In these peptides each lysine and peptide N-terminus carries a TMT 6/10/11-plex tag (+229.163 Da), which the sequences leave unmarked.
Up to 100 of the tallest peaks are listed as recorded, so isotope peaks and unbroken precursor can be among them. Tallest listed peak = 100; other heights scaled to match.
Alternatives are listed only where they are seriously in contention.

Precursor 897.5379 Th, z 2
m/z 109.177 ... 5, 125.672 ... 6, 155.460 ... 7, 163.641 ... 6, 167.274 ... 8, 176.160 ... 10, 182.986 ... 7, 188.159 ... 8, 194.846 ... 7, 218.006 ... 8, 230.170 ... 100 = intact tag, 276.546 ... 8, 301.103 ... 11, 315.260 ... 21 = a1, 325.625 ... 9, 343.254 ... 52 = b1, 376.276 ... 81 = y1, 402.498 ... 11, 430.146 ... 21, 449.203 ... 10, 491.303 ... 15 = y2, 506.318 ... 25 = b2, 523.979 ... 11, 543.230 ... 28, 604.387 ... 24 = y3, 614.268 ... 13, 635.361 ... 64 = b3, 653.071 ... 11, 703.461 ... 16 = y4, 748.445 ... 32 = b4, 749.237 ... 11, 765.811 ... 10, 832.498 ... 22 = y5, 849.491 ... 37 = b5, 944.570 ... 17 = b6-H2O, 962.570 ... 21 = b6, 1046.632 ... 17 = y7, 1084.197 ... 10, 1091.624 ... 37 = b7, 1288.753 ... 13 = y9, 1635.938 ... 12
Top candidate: LYEITIEVLDK
Confidence: 99%
Elemental formula: C78[13C]8H142N14[15N]2O24
Theoretical neutral mass: 1793.0592 Da
Matched intensity: 71%
Bond coverage: 10 of 10
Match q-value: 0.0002
Precursor neutral mass: 1793.061 Da

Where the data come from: Source organism: Canis lupus familiaris. Recorded for this sample: strain: MDCK-II. The proteins were cleaved with trypsin. Data acquired on Orbitrap Fusion Lumos.